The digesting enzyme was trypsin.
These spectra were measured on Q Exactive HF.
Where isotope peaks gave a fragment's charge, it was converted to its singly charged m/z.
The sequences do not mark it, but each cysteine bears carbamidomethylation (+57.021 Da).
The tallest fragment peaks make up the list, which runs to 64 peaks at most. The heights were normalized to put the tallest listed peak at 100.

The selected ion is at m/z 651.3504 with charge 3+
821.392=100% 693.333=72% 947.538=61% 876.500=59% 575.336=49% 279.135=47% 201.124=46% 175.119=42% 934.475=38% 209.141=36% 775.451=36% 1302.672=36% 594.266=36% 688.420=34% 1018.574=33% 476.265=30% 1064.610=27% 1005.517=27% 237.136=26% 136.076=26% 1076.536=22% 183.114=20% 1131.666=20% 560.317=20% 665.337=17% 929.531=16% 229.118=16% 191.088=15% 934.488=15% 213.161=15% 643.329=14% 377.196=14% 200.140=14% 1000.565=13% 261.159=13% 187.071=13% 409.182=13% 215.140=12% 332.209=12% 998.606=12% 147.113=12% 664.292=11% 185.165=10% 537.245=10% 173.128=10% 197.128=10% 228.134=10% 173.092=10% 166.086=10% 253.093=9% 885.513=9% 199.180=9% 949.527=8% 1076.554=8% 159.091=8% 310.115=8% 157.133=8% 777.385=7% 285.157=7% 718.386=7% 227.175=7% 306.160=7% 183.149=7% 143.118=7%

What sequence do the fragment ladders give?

The neutral mass calculated from the precursor m/z 651.3504 and charge 3+ is 1951.029 Da.

y ions in order from the C-terminus, measured from water plus a proton (19.018):
y1 175.119: +156.101 = R
y2 306.160: +131.041 = M
y3 377.196: +71.036 = A
y4 476.265: +99.069 = V
y5 575.336: +99.071 = V
y6 688.420: +113.084 = L/I
y7 775.451: +87.031 = S
y8 876.500: +101.049 = T
y9 947.538: +71.038 = A
y10 1018.574: +71.036 = A
y11 1131.666: +113.092 = L/I
MH+ exceeds the last y ion by 820.37, corresponding to residues left unassigned

Take a proton (1.007) as the start and read the b series from the N-terminus:
b2 253.093: +252.086 = a gap (could be D + H, in either order)
b3 310.115: +57.022 = G
b4 409.182: +99.067 = V
b5 537.245: +128.063 = Q
b6 594.266: +57.021 = G
b7 693.333: +99.067 = V
b8 821.392: +128.059 = Q
b9 934.475: +113.083 = L/I
b10 1005.517: +71.042 = A
b11 1076.554: +71.037 = A

Together the steps give [252.086]GVQGVQLAATSLVVAMR, with each open stretch written as its mass. Mass does not tell L from I, so L stands for either.

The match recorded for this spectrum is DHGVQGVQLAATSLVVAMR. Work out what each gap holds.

252.086: DH, 252.086 by calculation
Peptide mass: 1951.031 Da (calculated).

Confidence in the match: 0.99
Peaks accounted for: 821.392 = b8 | 693.333 = b7 | 947.538 = y9 | 876.500 = y8 | 575.336 = y5 | 201.124 = int SL | 175.119 = y1 | 934.475 = b9 | 775.451 = y7 | 594.266 = b6 | 688.420 = y6 | 1018.574 = y10 | 476.265 = y4 | 1005.517 = b10 | 183.114 = int SL-H2O | 1131.666 = y11 | 665.337 = a7 | 929.531 = y9-H2O | 213.161 = int LV | 377.196 = y3 | 200.140 = int VQ-CO | 1000.565 = y10-H2O | 409.182 = b4 | 185.165 = int LV-CO | 537.245 = b5 | 173.128 = int SL-CO | 228.134 = int VQ | 173.092 = int AT | 253.093 = b2 | 1076.554 = b11 | 310.115 = b3 | 285.157 = int GVQ | 306.160 = y2